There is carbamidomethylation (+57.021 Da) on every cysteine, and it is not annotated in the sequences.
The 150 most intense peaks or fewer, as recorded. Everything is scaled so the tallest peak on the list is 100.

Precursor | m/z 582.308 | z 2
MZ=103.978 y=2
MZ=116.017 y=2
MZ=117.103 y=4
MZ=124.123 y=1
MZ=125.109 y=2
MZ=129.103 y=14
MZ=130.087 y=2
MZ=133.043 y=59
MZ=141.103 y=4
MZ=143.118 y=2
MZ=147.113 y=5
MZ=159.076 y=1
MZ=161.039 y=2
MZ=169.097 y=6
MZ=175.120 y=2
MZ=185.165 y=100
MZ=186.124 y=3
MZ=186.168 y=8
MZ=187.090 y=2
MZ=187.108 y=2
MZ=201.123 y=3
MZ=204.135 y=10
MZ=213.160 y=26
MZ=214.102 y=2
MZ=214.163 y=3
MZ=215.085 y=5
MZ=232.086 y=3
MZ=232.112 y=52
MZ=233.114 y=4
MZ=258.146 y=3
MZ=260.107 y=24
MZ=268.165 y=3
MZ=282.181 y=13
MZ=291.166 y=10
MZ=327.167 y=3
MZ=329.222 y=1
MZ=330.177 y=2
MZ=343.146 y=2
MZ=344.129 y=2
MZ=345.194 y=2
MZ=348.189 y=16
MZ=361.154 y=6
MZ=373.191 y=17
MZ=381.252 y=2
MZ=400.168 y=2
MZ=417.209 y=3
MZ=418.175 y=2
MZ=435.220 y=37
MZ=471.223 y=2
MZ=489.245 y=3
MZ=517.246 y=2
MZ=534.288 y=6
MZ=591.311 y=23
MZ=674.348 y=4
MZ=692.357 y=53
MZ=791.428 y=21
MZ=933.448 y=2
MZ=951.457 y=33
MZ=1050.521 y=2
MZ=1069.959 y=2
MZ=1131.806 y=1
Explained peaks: y1+ +K = 147.11; y2+ +G = 204.14; y3+ +S = 291.17; y4+ +G = 348.19; y5+ +S = 435.22; y6+ +V = 534.29; y7+ +G = 591.31; y8+ +T = 692.36; y9+ +V = 791.43; y10+ +C = 951.46; y11+ +V = 1050.52; b2+ +LV = 213.16; b3+ +C = 373.19; y1-H2O+ = 129.10; y1-NH3+ = 130.09; y2-H2O+ = 186.12; y2-NH3+ = 187.11; y4-H2O+ = 330.18; y5-H2O+ = 417.21; y8-H2O+ = 674.35; y10-H2O+ = 933.45; a2+ = 185.17; a3+ = 345.19; int. TG = 159.08; int. VT = 201.12; int. VC-CO = 232.11; int. VTG = 258.15; int. VC = 260.11; int. CVT-H2O = 343.15; int. CVT = 361.15; int. CVTG = 418.18; Imm-C(cam) = 133.04; a2+ 13C = 186.17; b2+ 13C = 214.16; int. VC-CO 13C = 233.11
First choice: LVCVTGVSGSGK
Reliability: 0.99
Mods: only the fixed ones; Molecular formula: C48H86N14O17S; Monoisotopic mass: 1162.6016 Da; Share of listed intensity explained: 89%; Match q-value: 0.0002; Source protein: UvrABC system protein A (uvrA2, Q0K0W6); Protein's organism: Cupriavidus necator; Neutral mass: 1162.601 Da; Order not shown by the fragments: none

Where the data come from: Sample source (organism): Cupriavidus necator H16. Experimental condition: strain: Re2058/pCB113 (derived from H16); material: promoter pull-down eluate from crude protein extract; medium: mineral salts medium with canola oil and urea; treatment: promoter DNA pull-down. Peptides were produced with trypsin as the protease. The spectra were recorded on Q Exactive HF. The peak lists were processed by MaxQuant, which moves fragments of known charge to their 1+ m/z.